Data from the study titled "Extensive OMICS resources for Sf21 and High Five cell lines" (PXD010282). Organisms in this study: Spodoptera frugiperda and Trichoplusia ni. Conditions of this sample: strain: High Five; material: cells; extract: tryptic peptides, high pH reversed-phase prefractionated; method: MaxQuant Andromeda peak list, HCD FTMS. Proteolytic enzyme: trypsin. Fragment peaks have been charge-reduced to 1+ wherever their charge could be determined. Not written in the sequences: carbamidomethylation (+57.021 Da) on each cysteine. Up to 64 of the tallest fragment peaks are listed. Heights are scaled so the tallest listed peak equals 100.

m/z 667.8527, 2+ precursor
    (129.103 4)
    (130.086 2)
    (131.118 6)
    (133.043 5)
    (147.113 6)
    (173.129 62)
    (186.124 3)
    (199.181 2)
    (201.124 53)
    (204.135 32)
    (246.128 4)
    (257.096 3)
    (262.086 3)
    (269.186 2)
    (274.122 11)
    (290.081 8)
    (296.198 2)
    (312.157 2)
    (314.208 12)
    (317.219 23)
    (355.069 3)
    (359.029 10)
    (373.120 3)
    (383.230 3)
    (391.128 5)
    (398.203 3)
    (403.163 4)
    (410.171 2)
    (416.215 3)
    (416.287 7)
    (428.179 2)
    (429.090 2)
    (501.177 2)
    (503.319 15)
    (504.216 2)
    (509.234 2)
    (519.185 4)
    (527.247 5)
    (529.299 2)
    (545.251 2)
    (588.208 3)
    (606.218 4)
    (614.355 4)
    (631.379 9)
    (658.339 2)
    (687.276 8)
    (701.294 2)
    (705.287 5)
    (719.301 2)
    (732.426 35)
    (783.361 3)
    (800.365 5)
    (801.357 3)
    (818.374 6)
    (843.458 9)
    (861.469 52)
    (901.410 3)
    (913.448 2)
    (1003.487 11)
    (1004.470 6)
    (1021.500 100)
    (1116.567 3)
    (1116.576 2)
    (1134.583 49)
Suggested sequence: SLLCETQSVIGK
Match confidence: confident
Modified residues: only the fixed ones | Chemical formula: C56H99N15O20S | Monoisotopic mass: 1333.6912 Da | Error: -0.2 ppm | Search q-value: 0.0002 | Order not shown by the fragments: S1-L2
Peak assignments:
    (129.103 4) "y1-H2O"
    (130.086 2) "y1-NH3"
    (131.118 6) "?"
    (133.043 5) "imm(C(cam))"
    (147.113 6) "y1"
    (173.129 62) "a2"
    (186.124 3) "y2-H2O"
    (199.181 2) "?"
    (201.124 53) "b2"
    (204.135 32) "y2"
    (246.128 4) "int LC-CO"
    (257.096 3) "?"
    (262.086 3) "int CE-CO"
    (269.186 2) "?"
    (274.122 11) "int LC"
    (290.081 8) "int CE"
    (296.198 2) "b3-H2O"
    (312.157 2) "?"
    (314.208 12) "b3"
    (317.219 23) "y3"
    (355.069 3) "?"
    (359.029 10) "?"
    (373.120 3) "int CET-H2O"
    (383.230 3) "?"
    (391.128 5) "int CET"
    (398.203 3) "?"
    (403.163 4) "int LCE"
    (410.171 2) "?"
    (416.215 3) "int TQSV"
    (416.287 7) "y4"
    (428.179 2) "?"
    (429.090 2) "?"
    (501.177 2) "?"
    (503.319 15) "y5"
    (504.216 2) "int LCET"
    (509.234 2) "?"
    (519.185 4) "int CETQ"
    (527.247 5) "?"
    (529.299 2) "?"
    (545.251 2) "?"
    (588.208 3) "?"
    (606.218 4) "?"
    (614.355 4) "y6-NH3"
    (631.379 9) "y6"
    (658.339 2) "?"
    (687.276 8) "?"
    (701.294 2) "?"
    (705.287 5) "?"
    (719.301 2) "?"
    (732.426 35) "y7"
    (783.361 3) "?"
    (800.365 5) "?"
    (801.357 3) "?"
    (818.374 6) "?"
    (843.458 9) "y8-H2O"
    (861.469 52) "y8"
    (901.410 3) "b8-H2O"
    (913.448 2) "?"
    (1003.487 11) "y9-H2O"
    (1004.470 6) "y9-NH3"
    (1021.500 100) "y9"
    (1116.567 3) "?"
    (1116.576 2) "y10-H2O"
    (1134.583 49) "y10"